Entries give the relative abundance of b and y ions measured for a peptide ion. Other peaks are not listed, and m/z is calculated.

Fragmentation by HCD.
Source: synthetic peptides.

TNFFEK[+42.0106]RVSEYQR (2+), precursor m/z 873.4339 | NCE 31
(175.1190, 92) [y1]
(216.0979, 89) [b2]
(363.1663, 60) [b3]
(466.2408, 99) [y3]
(554.2989, 100) [y8^2+]
(682.3155, 49) [y5]
(781.3839, 54) [y6]
(965.4839, 14) [b7]
(1280.6270, 85) [b10]
(1443.6903, 15) [b11]
(1571.7489, 15) [b12]

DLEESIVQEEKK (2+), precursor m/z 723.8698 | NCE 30
(147.1128, 13) [y1]
(229.1183, 89) [b2]
(275.2078, 23) [y2]
(358.1609, 48) [b3]
(380.7136, 1) [y6^2+]
(404.2504, 12) [y3]
(437.2556, 2) [y7^2+]
(480.7717, 8) [y8^2+]
(487.2035, 22) [b4]
(533.2930, 24) [y4]
(545.2930, 15) [y9^2+]
(574.2355, 17) [b5]
(609.8143, 43) [y10^2+]
(661.3515, 44) [y5]
(666.3563, 14) [y11^2+]
(687.3196, 6) [b6]
(760.4199, 96) [y6]
(786.3880, 5) [b7]
(873.5040, 42) [y7]
(960.5360, 100) [y8]
(1043.4891, 2) [b9]
(1089.5786, 79) [y9]
(1172.5317, 1) [b10]
(1218.6212, 50) [y10]

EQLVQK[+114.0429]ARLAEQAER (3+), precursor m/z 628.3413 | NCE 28
(175.1190, 3) [y1]
(258.1085, 15) [b2]
(371.1925, 7) [b3]
(470.2609, 2) [b4]
(486.7647, 6) [y8^2+]
(503.2572, 3) [y4]
(522.2833, 16) [y9^2+]
(632.2998, 3) [y5]
(643.3522, 31) [y10^2+]
(703.3369, 3) [y6]
(707.3815, 100) [y11^2+]
(756.9157, 70) [y12^2+]
(813.4577, 70) [y13^2+]
(816.4210, 2) [y7]

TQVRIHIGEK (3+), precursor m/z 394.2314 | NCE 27
(147.1128, 17) [y1]
(223.6341, 2) [y4^2+]
(230.1135, 17) [b2]
(243.1452, 2) [b4^2+]
(276.1554, 4) [y2]
(292.1635, 4) [y5^2+]
(329.1819, 2) [b3]
(333.1768, 25) [y3]
(368.2166, 39) [b6^2+]
(424.7587, 4) [b7^2+]
(426.7561, 11) [y7^2+]
(446.2609, 25) [y4]
(453.2694, 8) [b8^2+]
(476.2903, 100) [y8^2+]
(485.2831, 5) [b4]
(517.7907, 11) [b9^2+]
(540.3196, 34) [y9^2+]
(583.3198, 4) [y5]
(598.3671, 6) [b5]
(696.4039, 1) [y6]
(735.4260, 11) [b6]

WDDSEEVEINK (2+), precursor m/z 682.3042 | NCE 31
(147.1128, 43) [y1]
(261.1557, 87) [y2]
(302.1135, 31) [b2]
(374.2398, 53) [y3]
(417.1405, 12) [b3]
(503.2824, 65) [y4]
(602.3508, 49) [y5]
(731.3934, 53) [y6]
(860.4360, 34) [y7]
(947.4680, 51) [y8]
(1062.4950, 100) [y9]
(1177.5219, 71) [y10]
(1217.4957, 3) [b10]

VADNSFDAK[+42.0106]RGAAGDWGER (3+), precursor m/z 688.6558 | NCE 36
(171.1128, 26) [b2]
(175.1190, 24) [y1]
(286.1397, 8) [b3]
(304.1616, 2) [y2]
(361.1830, 4) [y3]
(537.7574, 4) [y10^2+]
(547.2623, 100) [y4]
(622.8102, 5) [y11^2+]
(658.3287, 67) [y12^2+]
(662.2892, 2) [y5]
(715.8422, 34) [y13^2+]
(719.3107, 9) [y6]
(789.3764, 44) [y14^2+]
(790.3478, 10) [y7]
(832.8924, 39) [y15^2+]
(861.3849, 2) [y8]
(880.9030, 4) [b17^2+]
(889.9139, 46) [y16^2+]
(918.4064, 20) [y9]
(947.4274, 52) [y17^2+]
(982.9459, 44) [y18^2+]

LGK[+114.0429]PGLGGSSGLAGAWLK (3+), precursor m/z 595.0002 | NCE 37
(147.1128, 26) [y1]
(171.1128, 17) [b2]
(260.1969, 35) [y2]
(369.2189, 5) [b7^2+]
(413.2507, 61) [b3]
(446.2762, 33) [y3]
(510.3035, 8) [b4]
(517.3133, 12) [y4]
(567.3250, 15) [b5]
(574.3348, 71) [y5]
(645.3719, 100) [y6]
(669.3622, 4) [b15^2+]
(680.4090, 16) [b6]
(685.8750, 6) [y15^2+]
(737.4304, 7) [b7]
(758.4559, 17) [y7]
(794.4519, 10) [b8]
(815.4774, 41) [y8]
(881.4839, 5) [b9]
(902.5094, 23) [y9]
(968.5160, 3) [b10]
(989.5414, 8) [y10]
(1025.5375, 11) [b11]
(1046.5629, 7) [y11]
(1103.5844, 12) [y12]
(1370.7427, 2) [y15]

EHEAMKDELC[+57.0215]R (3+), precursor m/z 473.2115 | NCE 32
(175.1190, 17) [y1]
(267.1088, 33) [b2]
(335.1496, 28) [y2]
(396.1514, 13) [b3]
(410.7027, 23) [y6^2+]
(421.1791, 7) [b7^2+]
(448.2337, 45) [y3]
(476.2230, 14) [y7^2+]
(485.7004, 1) [b8^2+]
(511.7415, 21) [y8^2+]
(576.2628, 37) [y9^2+]
(577.2762, 54) [y4]
(598.2289, 6) [b5]
(644.7923, 4) [y10^2+]
(692.3032, 100) [y5]
(820.3982, 20) [y6]
(951.4387, 5) [y7]
(1022.4758, 2) [y8]